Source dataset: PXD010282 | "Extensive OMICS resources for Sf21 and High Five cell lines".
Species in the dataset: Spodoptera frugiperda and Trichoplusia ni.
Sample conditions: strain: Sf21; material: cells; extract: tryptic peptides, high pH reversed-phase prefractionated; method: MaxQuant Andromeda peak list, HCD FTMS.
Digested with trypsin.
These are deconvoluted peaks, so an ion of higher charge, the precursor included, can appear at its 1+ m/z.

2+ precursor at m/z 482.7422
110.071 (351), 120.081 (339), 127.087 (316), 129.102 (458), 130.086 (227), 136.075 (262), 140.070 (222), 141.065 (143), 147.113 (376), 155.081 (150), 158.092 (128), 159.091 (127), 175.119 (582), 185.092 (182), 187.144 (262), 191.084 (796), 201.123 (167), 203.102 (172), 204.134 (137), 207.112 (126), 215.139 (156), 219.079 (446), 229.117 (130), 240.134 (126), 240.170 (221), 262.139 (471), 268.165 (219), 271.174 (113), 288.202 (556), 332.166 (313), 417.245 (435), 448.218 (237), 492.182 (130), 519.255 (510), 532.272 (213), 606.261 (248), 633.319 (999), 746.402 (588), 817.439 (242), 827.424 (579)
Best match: M[Oxidation]AITDELR
Est. probability: 0.99
PTMs: oxidation on M1
Theoretical neutral mass: 963.4695 Da
Matched intensity: 50%
Cleavage: one end was not made by the enzyme
Order not shown by the fragments: none
Peak labels: {"155.081": "b2-64", "158.092": "y1-17", "175.119": "y1", "187.144": "int IT-28", "191.084": "a2", "215.139": "int IT", "219.079": "b2", "268.165": "b3-64", "271.174": "y2-17", "288.202": "y2", "332.166": "b3", "417.245": "y3", "532.272": "y4", "633.319": "y5", "746.402": "y6", "817.439": "y7"}